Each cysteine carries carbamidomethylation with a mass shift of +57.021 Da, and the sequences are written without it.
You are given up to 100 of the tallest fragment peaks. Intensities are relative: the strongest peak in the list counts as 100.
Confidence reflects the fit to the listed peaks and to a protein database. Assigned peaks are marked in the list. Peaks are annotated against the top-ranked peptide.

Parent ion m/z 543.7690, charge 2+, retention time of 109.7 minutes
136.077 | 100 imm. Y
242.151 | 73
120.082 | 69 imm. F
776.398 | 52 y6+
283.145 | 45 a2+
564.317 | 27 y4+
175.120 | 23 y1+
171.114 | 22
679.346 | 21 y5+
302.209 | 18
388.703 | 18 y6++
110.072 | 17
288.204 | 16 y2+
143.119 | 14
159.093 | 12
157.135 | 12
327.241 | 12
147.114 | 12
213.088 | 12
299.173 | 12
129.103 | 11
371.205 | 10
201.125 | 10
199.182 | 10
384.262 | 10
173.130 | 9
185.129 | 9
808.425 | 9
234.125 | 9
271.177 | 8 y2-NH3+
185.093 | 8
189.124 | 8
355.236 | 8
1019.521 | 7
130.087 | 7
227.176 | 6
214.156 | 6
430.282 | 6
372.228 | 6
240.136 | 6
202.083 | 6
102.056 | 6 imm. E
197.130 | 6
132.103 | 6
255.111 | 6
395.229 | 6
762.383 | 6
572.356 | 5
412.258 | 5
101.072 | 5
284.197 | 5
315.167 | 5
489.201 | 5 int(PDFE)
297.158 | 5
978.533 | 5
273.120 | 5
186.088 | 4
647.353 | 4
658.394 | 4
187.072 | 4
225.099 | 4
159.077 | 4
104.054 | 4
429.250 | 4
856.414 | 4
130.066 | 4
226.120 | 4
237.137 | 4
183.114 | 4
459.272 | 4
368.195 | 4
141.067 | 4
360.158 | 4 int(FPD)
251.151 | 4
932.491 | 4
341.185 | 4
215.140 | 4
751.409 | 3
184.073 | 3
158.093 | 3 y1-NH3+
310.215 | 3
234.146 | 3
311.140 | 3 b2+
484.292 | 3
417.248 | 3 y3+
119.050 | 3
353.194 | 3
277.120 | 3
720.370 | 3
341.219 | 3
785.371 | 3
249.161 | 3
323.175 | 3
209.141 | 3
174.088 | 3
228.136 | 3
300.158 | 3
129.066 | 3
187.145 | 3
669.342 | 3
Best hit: YFPDFELR
Confidence in the match: confident
Runners-up: n/a
Modified residues: none | Matched intensity: 41% | Bond coverage: 6 of 7 | Taxon: Candida albicans

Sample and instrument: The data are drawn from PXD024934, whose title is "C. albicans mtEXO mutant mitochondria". Species sampled: Candida albicans. Sample conditions: material: isolated mitochondria; extract: FASP trypsin digest. The digesting enzyme was trypsin. Acquisition details: instrument LTQ Orbitrap Elite, fragmentation HCD.